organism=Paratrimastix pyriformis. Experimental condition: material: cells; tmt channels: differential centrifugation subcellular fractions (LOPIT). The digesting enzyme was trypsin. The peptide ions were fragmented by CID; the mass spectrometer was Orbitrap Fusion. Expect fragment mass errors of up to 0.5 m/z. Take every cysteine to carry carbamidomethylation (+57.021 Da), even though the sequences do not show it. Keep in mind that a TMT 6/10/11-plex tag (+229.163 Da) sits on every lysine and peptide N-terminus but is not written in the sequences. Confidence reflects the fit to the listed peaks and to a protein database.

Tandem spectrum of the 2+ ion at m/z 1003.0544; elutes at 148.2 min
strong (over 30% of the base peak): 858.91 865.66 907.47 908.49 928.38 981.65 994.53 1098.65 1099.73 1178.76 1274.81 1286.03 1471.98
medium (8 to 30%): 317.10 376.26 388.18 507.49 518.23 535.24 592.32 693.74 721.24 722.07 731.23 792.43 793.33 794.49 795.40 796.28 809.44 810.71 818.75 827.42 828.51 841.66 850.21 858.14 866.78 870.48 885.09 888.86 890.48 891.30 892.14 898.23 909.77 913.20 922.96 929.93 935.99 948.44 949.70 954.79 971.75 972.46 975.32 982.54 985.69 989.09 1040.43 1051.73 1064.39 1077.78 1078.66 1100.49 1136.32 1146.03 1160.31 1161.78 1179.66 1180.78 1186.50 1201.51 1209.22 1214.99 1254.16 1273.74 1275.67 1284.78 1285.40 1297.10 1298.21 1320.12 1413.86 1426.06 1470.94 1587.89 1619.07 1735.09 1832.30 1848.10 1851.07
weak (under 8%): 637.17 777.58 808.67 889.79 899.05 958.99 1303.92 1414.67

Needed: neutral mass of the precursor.
Take the m/z, subtract 1.00728, multiply what remains by 2, and you get 2004.094 Da.

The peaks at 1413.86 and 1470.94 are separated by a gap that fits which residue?
That is a gap of 57.08, so it matches glycine (G) (residue mass 57.02).

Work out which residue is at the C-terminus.
Arginine, i.e. R.

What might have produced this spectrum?
SAFGEADVATPLVVMLR
Chance of being right: 0.99
Other contenders: none in contention

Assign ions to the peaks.
907.47,b7
1098.65,y10
1178.76,b10
928.38,y8
721.24,b5
1179.66,b10 iso1
1470.94,y14
1284.78,y12
388.18,b2
809.44,y7-H2O or y15(2+)
827.42,y7
792.43,b6
535.24,b3
507.49,a3
592.32,b4
518.23,y4
1413.86,y13
317.10,b1
1414.67,y13 iso1

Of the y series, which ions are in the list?
y4, y7, y8, y10, y12, y13 and y14.

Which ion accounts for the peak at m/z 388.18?
m/z 388.18 corresponds to b2, i.e. the first 2 residues (SA), charge 1+.